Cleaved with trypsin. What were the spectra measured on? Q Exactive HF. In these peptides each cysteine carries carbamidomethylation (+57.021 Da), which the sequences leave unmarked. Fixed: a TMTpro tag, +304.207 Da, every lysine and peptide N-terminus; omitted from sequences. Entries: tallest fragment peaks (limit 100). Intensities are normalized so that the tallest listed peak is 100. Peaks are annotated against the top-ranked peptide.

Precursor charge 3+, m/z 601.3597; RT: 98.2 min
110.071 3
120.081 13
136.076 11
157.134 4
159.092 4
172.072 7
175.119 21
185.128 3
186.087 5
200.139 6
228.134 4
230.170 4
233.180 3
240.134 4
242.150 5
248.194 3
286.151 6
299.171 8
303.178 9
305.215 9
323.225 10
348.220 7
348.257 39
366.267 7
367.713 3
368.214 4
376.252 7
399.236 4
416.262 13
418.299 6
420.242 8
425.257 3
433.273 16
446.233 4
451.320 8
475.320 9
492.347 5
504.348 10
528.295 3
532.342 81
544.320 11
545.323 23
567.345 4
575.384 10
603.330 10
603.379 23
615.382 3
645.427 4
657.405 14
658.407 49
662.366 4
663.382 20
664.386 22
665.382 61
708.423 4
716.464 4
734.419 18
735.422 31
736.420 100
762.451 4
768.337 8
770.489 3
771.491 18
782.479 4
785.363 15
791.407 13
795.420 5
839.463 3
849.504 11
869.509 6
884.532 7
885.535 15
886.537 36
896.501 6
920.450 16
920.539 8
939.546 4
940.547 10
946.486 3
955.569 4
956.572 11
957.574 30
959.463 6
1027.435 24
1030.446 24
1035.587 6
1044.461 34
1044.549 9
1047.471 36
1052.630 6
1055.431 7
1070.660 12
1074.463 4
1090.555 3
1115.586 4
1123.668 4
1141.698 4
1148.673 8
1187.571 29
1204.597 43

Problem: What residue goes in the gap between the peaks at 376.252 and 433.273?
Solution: Here the gap is 57.021, a match for glycine (G) with its residue mass of 57.021.

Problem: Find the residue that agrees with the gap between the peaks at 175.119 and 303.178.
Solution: The separation is 128.059, consistent with glutamine (Q) at residue mass 128.059.

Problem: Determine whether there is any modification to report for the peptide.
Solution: No, nothing to report.

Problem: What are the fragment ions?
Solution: 175.119 = y1+ | 303.178 = y2+ | 416.262 = y3+ | 544.320 = y4+ | 657.405 = y5+ | 770.489 = y6+ | 884.532 = y7+ | 955.569 = y8+ | 376.252 = b1+ | 433.273 = b2+ | 532.342 = b3+ | 663.382 = b4+ | 734.419 = b5+ | 286.151 = y2-NH3+ | 399.236 = y3-NH3+ | 348.257 = a1+ | 504.348 = a3+ | 299.171 = int(LAN) | 305.215 = cleaved tag

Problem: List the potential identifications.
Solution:
  AGVMALANLLQIQR - 0.99